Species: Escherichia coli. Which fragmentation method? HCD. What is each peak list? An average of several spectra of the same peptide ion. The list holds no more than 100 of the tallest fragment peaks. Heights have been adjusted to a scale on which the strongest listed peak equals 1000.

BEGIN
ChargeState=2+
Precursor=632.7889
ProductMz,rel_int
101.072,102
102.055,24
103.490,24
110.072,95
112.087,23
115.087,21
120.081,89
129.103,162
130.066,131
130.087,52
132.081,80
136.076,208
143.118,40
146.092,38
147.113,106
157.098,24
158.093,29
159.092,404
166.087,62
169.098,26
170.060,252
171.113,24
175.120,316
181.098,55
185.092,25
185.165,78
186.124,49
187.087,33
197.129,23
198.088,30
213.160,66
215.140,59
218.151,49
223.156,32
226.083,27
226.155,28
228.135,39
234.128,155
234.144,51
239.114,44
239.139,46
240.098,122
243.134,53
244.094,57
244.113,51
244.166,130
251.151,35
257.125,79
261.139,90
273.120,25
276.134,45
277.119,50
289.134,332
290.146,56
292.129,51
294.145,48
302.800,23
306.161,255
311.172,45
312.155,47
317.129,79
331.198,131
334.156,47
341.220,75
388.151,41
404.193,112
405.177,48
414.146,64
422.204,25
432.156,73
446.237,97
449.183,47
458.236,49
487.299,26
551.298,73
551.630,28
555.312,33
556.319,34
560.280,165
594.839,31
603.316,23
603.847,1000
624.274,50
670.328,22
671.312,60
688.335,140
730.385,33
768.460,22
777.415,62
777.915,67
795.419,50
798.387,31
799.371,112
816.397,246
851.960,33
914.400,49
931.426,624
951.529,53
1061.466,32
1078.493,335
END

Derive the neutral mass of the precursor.
Neutral mass = 2 × (m/z − 1.00728) = 1263.563 Da.

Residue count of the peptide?
A total of 10 residues.

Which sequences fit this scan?
WFDQQNGVDR 99%

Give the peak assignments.
101.072 -> immonium Q; 112.087 -> immonium R-NH3; 120.081 -> immonium F; 158.093 -> y1-NH3; 159.092 -> immonium W; 175.120 -> y1; 273.120 -> y2-NH3; 290.146 -> y2; 306.161 -> a2; 334.156 -> b2; 446.237 -> y4; 449.183 -> b3; 560.280 -> y5; 624.274 -> precursor-NH3++; 670.328 -> y6-H2O; 671.312 -> y6-NH3; 688.335 -> y6; 798.387 -> y7-H2O; 799.371 -> y7-NH3; 816.397 -> y7; 914.400 -> y8-NH3; 931.426 -> y8; 1061.466 -> y9-NH3; 1078.493 -> y9

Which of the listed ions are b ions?
b2 and b3.